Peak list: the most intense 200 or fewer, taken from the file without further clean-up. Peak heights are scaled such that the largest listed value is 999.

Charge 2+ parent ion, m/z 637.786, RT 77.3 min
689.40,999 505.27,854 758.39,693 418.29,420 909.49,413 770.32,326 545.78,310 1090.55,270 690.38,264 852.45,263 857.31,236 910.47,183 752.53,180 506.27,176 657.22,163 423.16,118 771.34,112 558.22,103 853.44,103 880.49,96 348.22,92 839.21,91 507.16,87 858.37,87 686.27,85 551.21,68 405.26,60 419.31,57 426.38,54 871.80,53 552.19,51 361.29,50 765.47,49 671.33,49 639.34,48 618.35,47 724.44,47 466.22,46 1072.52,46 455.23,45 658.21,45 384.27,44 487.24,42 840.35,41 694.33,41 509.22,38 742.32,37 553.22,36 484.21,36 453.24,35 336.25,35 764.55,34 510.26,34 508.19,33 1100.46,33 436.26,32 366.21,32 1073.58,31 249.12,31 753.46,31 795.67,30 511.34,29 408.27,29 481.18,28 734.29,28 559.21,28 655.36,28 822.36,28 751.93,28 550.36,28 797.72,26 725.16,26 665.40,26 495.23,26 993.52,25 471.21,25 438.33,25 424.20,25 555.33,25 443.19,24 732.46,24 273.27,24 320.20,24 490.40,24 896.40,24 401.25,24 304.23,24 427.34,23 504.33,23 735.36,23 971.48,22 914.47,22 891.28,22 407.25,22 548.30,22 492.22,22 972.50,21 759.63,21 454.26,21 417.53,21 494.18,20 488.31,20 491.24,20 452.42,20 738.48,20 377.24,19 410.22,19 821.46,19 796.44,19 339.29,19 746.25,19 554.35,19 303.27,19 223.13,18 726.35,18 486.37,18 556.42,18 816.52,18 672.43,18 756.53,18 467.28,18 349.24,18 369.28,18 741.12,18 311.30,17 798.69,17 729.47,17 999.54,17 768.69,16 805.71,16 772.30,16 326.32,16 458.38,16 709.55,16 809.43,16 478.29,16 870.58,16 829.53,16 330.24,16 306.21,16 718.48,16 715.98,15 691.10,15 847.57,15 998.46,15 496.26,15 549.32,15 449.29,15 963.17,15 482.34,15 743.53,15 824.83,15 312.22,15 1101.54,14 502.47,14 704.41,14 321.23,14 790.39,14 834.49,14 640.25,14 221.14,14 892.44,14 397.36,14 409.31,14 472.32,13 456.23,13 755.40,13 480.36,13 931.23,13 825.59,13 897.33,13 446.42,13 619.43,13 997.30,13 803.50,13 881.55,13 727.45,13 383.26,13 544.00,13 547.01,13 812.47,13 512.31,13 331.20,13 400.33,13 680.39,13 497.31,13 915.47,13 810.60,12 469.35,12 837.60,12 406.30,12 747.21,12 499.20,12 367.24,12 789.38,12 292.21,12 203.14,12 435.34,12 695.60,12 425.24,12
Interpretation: DSYGYALSGGER - 0.99
Chemical formula: C54H79N15O21; Precursor neutral mass: 1273.557 Da; Order taken from the database: D1-Y3
Ion assignments:
ion	m/z
y2	304.23
b3-H2O	348.22
y3	361.29
b3	366.21
b4-H2O	405.26
b4-H2O isotope	406.30
y4	418.29
y4 isotope	419.31
b4	423.16
b4 isotope	424.20
y5-H2O	487.24
y5	505.27
y5 isotope	506.27
a5	558.22
y6	618.35
y6 isotope	619.43
b6	657.22
b6 isotope	658.21
y7-H2O	671.33
y7-H2O isotope	672.43
y7	689.40
y7 isotope	690.38
b7	770.32
b7 isotope	771.34
y8	852.45
y8 isotope	853.44
b8	857.31
b8 isotope	858.37
b9-H2O	896.40
b9-H2O isotope	897.33
y9	909.49
y9 isotope	910.47
b9	914.47
b9 isotope	915.47
b10	971.48
b11	1100.46
b11 isotope	1101.54

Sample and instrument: Sample details: organism: Bdellovibrio bacteriovorus; material: cells; extract: sucrose gradient top fraction (soluble cytosolic proteins); method: LTQ Orbitrap Velos, CID, 120 min stepped gradient. The digest was prepared with trypsin. Peptide fragmentation: CID. MS2 resolution: low (0.5 m/z tolerance).